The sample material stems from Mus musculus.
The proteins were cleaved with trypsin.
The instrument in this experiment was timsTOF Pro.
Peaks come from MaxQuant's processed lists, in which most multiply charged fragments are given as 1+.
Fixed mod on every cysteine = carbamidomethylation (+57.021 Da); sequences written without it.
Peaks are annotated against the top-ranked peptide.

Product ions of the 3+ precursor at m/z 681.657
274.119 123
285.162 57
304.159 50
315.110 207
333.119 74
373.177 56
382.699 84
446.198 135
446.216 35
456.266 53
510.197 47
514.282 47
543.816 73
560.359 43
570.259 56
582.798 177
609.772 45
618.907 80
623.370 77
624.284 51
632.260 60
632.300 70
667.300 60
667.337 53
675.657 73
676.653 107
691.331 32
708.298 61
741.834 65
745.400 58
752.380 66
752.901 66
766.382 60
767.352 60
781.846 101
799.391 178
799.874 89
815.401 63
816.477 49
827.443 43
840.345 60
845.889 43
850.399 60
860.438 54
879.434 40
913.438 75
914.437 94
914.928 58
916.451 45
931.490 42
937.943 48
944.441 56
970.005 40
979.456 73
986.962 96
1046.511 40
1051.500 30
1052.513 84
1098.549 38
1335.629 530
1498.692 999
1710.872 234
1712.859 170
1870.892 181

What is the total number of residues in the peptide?
17 residues long.

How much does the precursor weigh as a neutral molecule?
2041.949 Da, from (m/z − 1.00728) × 3.

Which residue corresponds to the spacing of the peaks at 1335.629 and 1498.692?
The gap amounts to 163.063; the matching residue is tyrosine (Y) at residue mass 163.063.

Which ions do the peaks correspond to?
304.16 = y2+ +ER, 667.30 = y5+ +TFD, 766.38 = y6+ +V, 913.44 = y7+ +F, 1335.63 = y11+, 1498.69 = y12+ +Y, 799.39 = y13++ +V, 1710.87 = y14+ +L, 1870.89 = y15+ +C, 333.12 = b3+ +ATC, 446.22 = b4+ +L, 315.11 = b3-H2O+, 675.66 = parent-H2O+++, 274.12 = internal-CL

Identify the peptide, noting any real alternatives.
ATCLVYGDLHFVTFDER - 99%